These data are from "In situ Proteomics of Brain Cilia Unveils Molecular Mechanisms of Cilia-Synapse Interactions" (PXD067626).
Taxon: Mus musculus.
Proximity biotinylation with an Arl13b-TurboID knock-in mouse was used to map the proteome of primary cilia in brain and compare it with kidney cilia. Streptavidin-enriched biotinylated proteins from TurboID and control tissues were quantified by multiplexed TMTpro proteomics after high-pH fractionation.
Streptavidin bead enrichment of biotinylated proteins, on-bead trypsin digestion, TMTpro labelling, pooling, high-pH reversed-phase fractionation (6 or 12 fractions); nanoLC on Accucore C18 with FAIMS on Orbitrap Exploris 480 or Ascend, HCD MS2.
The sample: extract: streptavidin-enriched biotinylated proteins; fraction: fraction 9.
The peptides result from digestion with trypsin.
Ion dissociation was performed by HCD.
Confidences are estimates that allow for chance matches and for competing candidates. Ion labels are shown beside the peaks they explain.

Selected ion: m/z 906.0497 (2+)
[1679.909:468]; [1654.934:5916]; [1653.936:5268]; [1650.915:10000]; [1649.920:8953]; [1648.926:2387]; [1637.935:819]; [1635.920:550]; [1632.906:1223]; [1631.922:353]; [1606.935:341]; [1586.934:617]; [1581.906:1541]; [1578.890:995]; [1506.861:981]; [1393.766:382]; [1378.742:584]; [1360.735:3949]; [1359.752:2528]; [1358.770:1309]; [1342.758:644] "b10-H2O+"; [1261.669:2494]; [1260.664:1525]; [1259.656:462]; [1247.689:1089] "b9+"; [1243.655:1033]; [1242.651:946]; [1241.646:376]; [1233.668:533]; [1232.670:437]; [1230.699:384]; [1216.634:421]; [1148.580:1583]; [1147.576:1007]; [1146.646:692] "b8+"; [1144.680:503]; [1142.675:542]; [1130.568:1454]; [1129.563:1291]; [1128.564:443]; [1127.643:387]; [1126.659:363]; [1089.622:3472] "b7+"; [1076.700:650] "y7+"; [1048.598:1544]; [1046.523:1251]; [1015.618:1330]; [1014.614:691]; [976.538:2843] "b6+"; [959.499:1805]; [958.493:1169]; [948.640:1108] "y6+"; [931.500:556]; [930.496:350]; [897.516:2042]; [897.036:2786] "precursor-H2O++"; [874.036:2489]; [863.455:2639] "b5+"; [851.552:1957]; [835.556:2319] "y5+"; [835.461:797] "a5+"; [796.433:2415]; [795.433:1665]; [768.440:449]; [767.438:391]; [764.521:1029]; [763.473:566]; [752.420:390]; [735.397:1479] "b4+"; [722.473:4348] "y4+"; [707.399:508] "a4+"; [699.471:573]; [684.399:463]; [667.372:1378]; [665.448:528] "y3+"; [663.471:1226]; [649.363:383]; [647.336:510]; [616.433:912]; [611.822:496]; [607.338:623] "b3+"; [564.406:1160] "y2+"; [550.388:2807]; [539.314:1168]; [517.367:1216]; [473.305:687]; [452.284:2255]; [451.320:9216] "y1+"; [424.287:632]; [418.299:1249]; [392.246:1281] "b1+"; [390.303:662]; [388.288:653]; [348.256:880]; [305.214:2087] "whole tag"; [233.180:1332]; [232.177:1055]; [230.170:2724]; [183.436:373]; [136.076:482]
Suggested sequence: [+304.2071]-SSQQQLLGTLK[+304.2071] (99%)
Precursor error: +2.2 ppm | Source protein: Propionyl-CoA carboxylase alpha chain, mitochondrial (Pcca, Q91ZA3) | Location: 21-31 | Residues the ladder does not order: S2-Q3